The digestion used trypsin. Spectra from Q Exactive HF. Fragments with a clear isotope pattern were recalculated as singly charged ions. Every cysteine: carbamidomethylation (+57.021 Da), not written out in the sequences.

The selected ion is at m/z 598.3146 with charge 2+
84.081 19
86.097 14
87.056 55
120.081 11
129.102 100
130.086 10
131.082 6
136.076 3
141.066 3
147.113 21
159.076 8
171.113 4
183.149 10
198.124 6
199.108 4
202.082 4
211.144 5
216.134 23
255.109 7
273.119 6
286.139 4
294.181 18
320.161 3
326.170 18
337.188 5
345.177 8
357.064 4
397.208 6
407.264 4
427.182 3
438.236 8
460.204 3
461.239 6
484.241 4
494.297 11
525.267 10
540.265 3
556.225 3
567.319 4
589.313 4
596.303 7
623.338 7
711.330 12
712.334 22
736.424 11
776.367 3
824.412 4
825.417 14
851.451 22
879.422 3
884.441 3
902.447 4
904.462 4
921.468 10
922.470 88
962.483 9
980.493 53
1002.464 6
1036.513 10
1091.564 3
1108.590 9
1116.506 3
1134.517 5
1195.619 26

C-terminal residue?
K (lysine).

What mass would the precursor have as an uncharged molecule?
The m/z less the proton mass (1.00728), all multiplied by 2, is 1194.615 Da.

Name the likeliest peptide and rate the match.
- SKEDLESLFK: firm

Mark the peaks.
147.113 (y1) | 294.181 (y2) | 407.264 (y3) | 494.297 (y4) | 623.338 (y5) | 736.424 (y6) | 851.451 (y7) | 980.493 (y8) | 1108.590 (y9) | 216.134 (b2) | 345.177 (b3) | 460.204 (b4) | 902.447 (b8) | 129.102 (y1-H2O) | 130.086 (y1-NH3) | 962.483 (y8-H2O) | 1091.564 (y9-NH3) | 198.124 (b2-H2O) | 199.108 (b2-NH3) | 884.441 (b8-H2O) | 589.313 (parent-H2O++) | 1195.619 (parent) | 84.081 (immonium K-NH3) | 86.097 (immonium L/I) | 120.081 (immonium F)